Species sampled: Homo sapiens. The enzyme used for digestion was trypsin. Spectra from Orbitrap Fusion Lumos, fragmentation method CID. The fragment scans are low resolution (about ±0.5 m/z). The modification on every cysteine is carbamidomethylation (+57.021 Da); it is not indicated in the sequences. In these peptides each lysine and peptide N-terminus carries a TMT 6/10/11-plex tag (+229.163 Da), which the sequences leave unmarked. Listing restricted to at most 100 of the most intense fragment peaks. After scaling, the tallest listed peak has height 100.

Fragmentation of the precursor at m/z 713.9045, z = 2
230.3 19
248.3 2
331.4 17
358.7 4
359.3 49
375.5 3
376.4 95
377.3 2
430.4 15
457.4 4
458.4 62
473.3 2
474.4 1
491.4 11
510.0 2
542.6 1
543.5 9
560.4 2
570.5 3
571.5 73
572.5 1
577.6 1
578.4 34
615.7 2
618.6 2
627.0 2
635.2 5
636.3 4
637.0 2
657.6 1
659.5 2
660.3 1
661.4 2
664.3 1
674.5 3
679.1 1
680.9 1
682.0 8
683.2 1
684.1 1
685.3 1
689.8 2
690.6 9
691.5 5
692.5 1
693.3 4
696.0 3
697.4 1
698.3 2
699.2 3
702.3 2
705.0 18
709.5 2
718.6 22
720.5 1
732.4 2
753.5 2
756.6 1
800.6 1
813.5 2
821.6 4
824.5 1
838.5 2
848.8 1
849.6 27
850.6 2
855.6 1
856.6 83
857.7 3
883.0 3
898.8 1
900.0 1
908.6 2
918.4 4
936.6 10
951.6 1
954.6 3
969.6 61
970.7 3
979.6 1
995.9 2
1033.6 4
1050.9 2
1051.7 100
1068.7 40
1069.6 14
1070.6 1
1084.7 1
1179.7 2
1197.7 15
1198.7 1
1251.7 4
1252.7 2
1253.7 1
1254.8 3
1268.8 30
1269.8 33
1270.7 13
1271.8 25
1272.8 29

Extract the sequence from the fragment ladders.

Neutral precursor mass: 1425.794 Da, from m/z 713.9045 at charge 2+.

y-ion ladder, read starting at the C-terminus, from H2O plus a proton (19.018):
y1 376.4: +357.4 = K(+229.16)
y2 491.4: +115.0 = D
y3 578.4: +87.0 = S
y5 856.6: +278.2 = a mass that would fit D + Y, or F + M, or M + M(+15.99)
y6 969.6: +113.0 = L/I
y7 1068.7: +99.1 = V
The last y ion falls 358.1 short of MH+, which corresponds to E with the terminal +229.16

Starting from a proton (1.007), the b series reads from the N-terminus:
b1 359.3: +358.3 = E with the terminal +229.16
b2 458.4: +99.1 = V
b3 571.5: +113.1 = L/I
b4 718.6: +147.1 = F
b5 849.6: +131.0 = M
b6 936.6: +87.0 = S
b7 1051.7: +115.1 = D
Step from the last b ion to MH+ less water: 357.1 = K(+229.16)

Peptide matched to the spectrum: EVIFMSDK, computed mass 1425.794 Da. Caveat: nothing in these steps tells L from I.

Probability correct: 99%
Matched peaks:
1051.7 → b7
376.4 → y1
856.6 → y5
571.5 → b3
458.4 → b2
969.6 → y6
359.3 → b1
1068.7 → y7
578.4 → y3
849.6 → b5
718.6 → b4
705.0 → precursor-H2O++
331.4 → a1
430.4 → a2
1069.6 → y7 M+1
491.4 → y2
936.6 → b6
543.5 → a3
690.6 → a4
1033.6 → b7-H2O
821.6 → a5
970.7 → y6 M+1
857.7 → y5 M+1
850.6 → b5 M+1
473.3 → y2-H2O
560.4 → y3-H2O
377.3 → y1 M+1
572.5 → b3 M+1